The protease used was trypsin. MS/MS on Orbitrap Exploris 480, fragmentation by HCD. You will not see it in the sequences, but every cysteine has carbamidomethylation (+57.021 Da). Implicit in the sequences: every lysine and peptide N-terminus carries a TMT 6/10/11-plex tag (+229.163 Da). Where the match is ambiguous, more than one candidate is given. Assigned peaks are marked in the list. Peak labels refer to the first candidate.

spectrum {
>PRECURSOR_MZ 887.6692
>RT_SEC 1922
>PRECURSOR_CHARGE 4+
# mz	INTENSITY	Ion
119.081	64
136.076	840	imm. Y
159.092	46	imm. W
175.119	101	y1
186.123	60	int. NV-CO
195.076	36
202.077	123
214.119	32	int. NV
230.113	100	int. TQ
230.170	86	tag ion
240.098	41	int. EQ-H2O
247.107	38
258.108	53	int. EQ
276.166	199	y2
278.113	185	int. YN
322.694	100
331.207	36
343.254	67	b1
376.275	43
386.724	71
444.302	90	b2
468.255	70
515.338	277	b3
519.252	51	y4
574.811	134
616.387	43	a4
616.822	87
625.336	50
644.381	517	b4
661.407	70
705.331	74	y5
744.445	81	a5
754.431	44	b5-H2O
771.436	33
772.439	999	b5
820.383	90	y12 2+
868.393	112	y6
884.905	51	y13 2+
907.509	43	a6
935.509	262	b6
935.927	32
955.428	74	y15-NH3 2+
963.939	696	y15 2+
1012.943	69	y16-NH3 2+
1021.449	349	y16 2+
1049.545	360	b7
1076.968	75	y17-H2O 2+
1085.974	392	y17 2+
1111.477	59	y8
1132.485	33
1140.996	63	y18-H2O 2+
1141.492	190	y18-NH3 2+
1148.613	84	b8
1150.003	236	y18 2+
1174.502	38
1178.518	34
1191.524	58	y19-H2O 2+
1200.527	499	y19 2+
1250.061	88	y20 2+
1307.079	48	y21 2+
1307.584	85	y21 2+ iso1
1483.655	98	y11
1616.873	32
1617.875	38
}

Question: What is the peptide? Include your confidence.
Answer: {"LTAEQYNVTQEN[+0.9840]GTERPFQNEYWNETR": "99%"}

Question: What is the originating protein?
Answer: Multifunctional fusion protein (msrB, A0A0N1KU59, Chryseobacterium indologenes), residues 237 to 263.

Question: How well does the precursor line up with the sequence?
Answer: m/z calculated: 887.6695. Resulting error: -0.4 ppm.